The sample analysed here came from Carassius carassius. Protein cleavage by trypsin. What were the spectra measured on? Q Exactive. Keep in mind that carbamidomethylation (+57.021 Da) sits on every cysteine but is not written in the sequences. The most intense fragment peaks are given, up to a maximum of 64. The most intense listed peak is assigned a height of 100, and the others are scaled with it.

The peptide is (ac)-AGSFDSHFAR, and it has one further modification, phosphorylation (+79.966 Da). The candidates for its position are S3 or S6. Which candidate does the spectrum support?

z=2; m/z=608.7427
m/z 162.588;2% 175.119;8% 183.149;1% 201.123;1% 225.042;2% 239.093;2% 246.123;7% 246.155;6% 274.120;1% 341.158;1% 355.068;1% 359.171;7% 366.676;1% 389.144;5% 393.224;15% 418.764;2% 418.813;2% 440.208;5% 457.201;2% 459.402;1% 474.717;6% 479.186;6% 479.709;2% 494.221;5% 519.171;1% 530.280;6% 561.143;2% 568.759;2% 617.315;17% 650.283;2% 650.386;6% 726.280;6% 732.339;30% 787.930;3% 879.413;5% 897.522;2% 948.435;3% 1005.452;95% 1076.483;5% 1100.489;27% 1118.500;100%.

For y7(2+) at 440.208, y5 at 617.315 and y6 at 732.339, S3 gives a match and placement on S6 gives none. The location is S3: (ac)-AGS(ph)FDSHFAR.

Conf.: 0.99
Peaks accounted for:
* 175.119 = y1
* 246.155 = y2
* 393.224 = y3
* 530.280 = y4
* 617.315 = y5
* 732.339 = y6
* 366.676 = y6(2+)
* 879.413 = y7
* 440.208 = y7(2+)
* 948.435 = y8-H3PO4
* 474.717 = y8-H3PO4(2+)
* 1005.452 = y9-H3PO4
* 726.280 = b7-H3PO4